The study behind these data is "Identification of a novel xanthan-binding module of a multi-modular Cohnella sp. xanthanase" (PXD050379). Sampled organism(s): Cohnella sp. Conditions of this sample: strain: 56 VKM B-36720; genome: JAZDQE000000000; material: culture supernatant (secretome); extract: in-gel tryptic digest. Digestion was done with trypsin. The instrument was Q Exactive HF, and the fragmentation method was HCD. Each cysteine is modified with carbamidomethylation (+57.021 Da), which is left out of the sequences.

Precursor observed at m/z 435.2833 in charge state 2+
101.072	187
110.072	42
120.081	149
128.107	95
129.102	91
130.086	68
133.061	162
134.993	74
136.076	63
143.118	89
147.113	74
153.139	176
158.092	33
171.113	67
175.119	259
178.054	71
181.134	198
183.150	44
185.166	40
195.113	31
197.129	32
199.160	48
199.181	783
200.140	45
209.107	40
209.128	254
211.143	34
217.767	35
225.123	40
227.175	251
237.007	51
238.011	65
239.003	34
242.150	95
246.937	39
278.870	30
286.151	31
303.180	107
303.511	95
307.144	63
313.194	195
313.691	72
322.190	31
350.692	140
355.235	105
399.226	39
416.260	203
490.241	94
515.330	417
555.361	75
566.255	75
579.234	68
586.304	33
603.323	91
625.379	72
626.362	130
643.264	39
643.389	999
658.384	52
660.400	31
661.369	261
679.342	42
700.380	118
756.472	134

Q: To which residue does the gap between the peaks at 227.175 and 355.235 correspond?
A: The spacing comes out at 128.060. That corresponds to glutamine (Q), residue mass 128.059.

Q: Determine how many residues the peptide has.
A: Residues: 7.

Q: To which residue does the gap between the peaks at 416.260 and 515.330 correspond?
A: The distance between the peaks is 99.070, which fits the residue mass of valine (V), 99.068.

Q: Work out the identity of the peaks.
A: 175.119 y1, 303.180 y2, 416.260 y3, 515.330 y4, 643.389 y5, 756.472 y6, 227.175 b2, 355.235 b3, 158.092 y1-NH3, 286.151 y2-NH3, 626.362 y5-NH3, 199.181 a2, 242.150 LQ internal, 101.072 immonium Q

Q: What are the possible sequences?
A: LLQVLQR 99%